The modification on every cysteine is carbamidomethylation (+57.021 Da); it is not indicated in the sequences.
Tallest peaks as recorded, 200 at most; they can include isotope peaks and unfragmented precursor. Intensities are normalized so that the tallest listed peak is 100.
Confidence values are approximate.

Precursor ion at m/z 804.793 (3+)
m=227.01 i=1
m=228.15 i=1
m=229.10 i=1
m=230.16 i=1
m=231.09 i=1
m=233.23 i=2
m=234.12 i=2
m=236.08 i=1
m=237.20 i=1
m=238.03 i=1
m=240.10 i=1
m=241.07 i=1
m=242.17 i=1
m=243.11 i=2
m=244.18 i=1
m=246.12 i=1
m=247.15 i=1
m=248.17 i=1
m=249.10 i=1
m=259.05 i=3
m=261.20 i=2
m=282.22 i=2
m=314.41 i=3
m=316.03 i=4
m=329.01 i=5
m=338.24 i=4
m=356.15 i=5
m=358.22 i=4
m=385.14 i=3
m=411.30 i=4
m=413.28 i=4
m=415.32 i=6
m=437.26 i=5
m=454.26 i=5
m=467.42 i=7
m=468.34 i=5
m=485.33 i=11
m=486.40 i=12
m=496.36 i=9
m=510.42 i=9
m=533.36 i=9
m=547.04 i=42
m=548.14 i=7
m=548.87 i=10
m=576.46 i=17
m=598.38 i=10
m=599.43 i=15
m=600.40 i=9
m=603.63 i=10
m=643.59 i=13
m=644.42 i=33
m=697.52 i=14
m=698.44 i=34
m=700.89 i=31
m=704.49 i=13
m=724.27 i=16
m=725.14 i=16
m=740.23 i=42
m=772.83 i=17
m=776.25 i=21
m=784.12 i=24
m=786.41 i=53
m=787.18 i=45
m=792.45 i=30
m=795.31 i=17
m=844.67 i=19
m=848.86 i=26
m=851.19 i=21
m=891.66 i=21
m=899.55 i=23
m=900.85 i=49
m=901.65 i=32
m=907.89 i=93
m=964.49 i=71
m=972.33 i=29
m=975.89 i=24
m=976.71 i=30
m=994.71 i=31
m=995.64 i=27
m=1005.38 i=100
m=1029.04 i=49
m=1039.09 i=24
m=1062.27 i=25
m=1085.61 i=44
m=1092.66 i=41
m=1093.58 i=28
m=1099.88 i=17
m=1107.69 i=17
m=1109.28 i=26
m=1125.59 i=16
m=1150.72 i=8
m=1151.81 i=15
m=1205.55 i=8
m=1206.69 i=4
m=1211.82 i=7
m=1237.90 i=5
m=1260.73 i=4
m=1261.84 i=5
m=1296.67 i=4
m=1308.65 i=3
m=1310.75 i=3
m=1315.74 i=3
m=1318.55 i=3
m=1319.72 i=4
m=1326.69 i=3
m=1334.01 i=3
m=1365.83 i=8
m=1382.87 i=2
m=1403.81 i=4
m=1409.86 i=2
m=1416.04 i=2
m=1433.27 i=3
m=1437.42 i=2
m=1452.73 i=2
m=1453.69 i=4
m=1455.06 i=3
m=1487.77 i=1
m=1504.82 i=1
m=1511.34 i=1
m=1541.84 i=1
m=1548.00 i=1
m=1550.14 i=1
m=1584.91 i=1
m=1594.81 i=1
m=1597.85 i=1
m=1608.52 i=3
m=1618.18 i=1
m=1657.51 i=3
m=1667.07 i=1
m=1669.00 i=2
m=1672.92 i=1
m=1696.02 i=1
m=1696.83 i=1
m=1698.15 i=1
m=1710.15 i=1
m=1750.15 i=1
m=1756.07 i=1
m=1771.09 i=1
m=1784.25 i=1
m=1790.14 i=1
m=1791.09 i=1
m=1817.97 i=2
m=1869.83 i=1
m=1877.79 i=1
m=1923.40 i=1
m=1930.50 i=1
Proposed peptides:
* ELLELNSNVIK(+8)PENIVLIGMR(+10) | 99%
Mods: a heavy SILAC label on K11 and a heavy SILAC label on R21
Elemental formula: C94[13C]12H184N22[15N]6O32S
Monoisotopic mass: 2411.3577 Da
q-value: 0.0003
From protein: Arginase (arg, P60087)
Residues: 157-177
Organism: Staphylococcus aureus
Observed mass: 2411.357 Da
Order taken from the database: E1-L2, S7-V9, P12-I15, I18-G19, M20-R21
Fragment ions: 316.03: y2, 338.24: b3-H2O, 485.33: b4, 486.40: y4, 576.46: y10^2, 598.38: b5, 599.43: y5, 643.59: y17^3, 644.42: y11^2, 698.44: y6, 700.89: y12^2, 724.27: y19^3, 792.45: b14-H2O^2, 851.19: y15^2, 907.89: y16^2 or b16^2, 964.49: y17^2 or b17^2, 1029.04: y18^2, 1085.61: y19^2, 1107.69: b10-H2O, 1125.59: b10, 1151.81: y10, 1261.84: b11

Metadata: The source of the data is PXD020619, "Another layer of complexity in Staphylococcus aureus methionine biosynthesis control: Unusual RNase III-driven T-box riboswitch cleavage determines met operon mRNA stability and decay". The sample originates from Staphylococcus aureus subsp. aureus str. Newman. Sample conditions: strain: Newman; material: cells; medium: chemically defined medium without methionine; treatment: methionine addition after methionine deprivation; dose: 10 mM methionine. The peptides result from digestion with trypsin. Fragment m/z values are accurate only to about 0.5.